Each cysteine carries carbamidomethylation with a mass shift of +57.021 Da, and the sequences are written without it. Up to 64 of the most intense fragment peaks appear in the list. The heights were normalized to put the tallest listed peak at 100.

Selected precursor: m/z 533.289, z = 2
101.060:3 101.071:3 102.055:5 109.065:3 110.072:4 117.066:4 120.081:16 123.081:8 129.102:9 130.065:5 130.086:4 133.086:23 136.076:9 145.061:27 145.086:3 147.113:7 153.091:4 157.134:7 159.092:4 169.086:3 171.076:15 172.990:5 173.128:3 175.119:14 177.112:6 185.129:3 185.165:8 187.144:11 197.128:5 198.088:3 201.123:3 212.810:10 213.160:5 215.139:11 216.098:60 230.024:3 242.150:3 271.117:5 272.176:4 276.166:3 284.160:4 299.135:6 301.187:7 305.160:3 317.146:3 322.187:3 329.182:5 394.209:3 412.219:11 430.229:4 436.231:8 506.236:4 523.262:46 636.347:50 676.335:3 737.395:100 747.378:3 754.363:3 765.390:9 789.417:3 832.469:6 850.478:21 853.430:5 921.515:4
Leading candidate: SGALTISNFR
How sure: 99%
Elemental formula: C46H76N14O15
Calculated monoisotopic mass: 1064.5615 Da
Explained intensity: 68%
Bond coverage: 8 of 9
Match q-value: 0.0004
From protein: AP-4 complex subunit epsilon (LOC107776976, A0A1S3YJK6)
Position in protein: 639-648
Order not fixed by the main ion series: S1-G2
Peak identities: 117.066 a2, 120.081 imm(F), 145.061 b2, 157.134 internal AL-CO, 173.128 internal IS-CO, 175.119 y1, 185.129 internal AL, 187.144 internal LT-CO, 197.128 internal LT-H2O, 198.088 b3-H2O, 201.123 internal IS, 215.139 internal LT, 216.098 b3, 242.150 internal GAL, 301.187 a4, 305.160 y2-NH3, 322.187 y2, 329.182 b4, 412.219 b5-H2O, 430.229 b5, 436.231 y3, 506.236 y4-NH3, 523.262 y4, 636.347 y5, 737.395 y6, 832.469 y7-H2O, 850.478 y7, 921.515 y8

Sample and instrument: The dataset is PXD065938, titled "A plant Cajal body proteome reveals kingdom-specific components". The sample analysed here came from Nicotiana benthamiana. Sample conditions: material: leaf; extract: streptavidin-enriched biotinylated proteins; treatment: biotin labelling; method: Q Exactive HF, top7; pooled peak list. The peptides come from proteins digested with trypsin. Multiply charged fragments may be listed at their singly charged m/z, since the data were charge-deconvoluted.